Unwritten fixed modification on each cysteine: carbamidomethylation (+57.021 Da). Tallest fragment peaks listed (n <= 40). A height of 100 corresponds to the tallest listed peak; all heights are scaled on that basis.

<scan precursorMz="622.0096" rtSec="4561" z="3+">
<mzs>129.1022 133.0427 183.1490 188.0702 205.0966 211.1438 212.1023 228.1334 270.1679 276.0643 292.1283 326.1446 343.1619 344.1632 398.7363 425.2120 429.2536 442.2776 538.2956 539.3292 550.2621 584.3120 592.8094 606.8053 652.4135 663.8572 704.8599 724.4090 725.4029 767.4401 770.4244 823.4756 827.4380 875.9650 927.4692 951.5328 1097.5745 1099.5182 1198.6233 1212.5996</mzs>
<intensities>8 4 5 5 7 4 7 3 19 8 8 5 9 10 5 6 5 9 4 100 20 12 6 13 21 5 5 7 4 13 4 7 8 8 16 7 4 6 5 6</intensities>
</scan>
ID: IPNNVKTAVCDIPPRGL (likely); LPNNVKTAVCDIPPRGL (long shot)
Fragment ions (best match): 133.04 (imm. C(cam)), 183.15 (a2), 211.14 (b2), 212.10 (internal PN), 270.17 (y5^2), 276.06 (internal CD), 326.14 (internal PNN), 425.21 (internal PNNV), 442.28 (y4), 538.30 (b5), 539.33 (y5), 584.31 (y16^3), 606.81 (b11^2), 652.41 (y6), 663.86 (y12^2), 767.44 (b7), 770.42 (y14^2), 827.44 (y15^2), 875.97 (y16^2), 927.47 (y8), 1097.57 (b10), 1198.62 (y11), 1212.60 (b11)

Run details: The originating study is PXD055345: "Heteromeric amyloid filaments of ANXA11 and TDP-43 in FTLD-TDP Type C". The material is from Homo sapiens. The sample: material: prefrontal cortex, sarkosyl-insoluble filament extract; clinical group: FTLD-TDP type C; extract: sarkosyl-insoluble, chymotrypsin digest; fraction: 1. Digestion was done with chymotrypsin. The instrument in this experiment was Q Exactive Plus; ions were fragmented by HCD.